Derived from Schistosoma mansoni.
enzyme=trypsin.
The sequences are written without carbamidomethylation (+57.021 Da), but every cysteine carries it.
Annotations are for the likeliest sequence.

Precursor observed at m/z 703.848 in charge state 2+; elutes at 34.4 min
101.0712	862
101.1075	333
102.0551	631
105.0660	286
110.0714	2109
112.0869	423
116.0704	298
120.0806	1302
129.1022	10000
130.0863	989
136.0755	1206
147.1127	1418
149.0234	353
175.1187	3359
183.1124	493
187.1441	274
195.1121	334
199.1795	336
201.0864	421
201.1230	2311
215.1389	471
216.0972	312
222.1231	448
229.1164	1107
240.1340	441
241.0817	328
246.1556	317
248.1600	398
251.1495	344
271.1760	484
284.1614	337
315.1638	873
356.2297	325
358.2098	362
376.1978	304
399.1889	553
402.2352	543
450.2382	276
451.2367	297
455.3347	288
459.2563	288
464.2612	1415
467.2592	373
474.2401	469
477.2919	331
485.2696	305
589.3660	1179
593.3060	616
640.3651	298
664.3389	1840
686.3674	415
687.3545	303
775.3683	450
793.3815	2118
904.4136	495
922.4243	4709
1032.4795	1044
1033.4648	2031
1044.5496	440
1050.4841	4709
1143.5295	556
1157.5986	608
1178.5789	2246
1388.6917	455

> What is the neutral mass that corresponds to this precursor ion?
1405.681 Da, i.e. (m/z − 1.00728) × 2.

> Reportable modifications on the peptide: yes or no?
No, there is none to report.

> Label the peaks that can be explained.
- y(1) +R, 175.1187
- y(2) +A, 246.1556
- y(4) +AF, 464.2612
- y(5) +E, 593.3060
- y(6) +A, 664.3389
- y(7) +E, 793.3815
- y(8) +E, 922.4243
- y(9) +Q, 1050.4841
- y(10) +K, 1178.5789
- b(2) +EV, 229.1164
- b(4) +KQ, 485.2696
- y(3)-NH3, 376.1978
- y(7)-H2O, 775.3683
- y(8)-H2O, 904.4136
- y(9)-H2O, 1032.4795
- y(9)-NH3, 1033.4648
- b(4)-H2O, 467.2592
- b(7)-NH3++, 399.1889
- b(10)-H2O, 1143.5295
- a(1), 102.0551
- a(2), 201.1230
- int(EA), 201.0864
- int(VKQ), 356.2297
- immonium Q, 101.0712
- immonium K, 101.1075
- immonium R-NH3, 112.0869
- immonium F, 120.0806

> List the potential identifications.
EVKQEEAEAFAR 0.99

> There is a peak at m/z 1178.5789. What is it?
m/z 1178.5789 represents y(10), namely the last 10 residues (KQEEAEAFAR), charge 1+.

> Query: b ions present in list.
b2 and b4.

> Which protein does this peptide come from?
Putative rab-2,4,14 (G4VQ12), residues 128 to 139 (other genes whose proteins hold it: 1).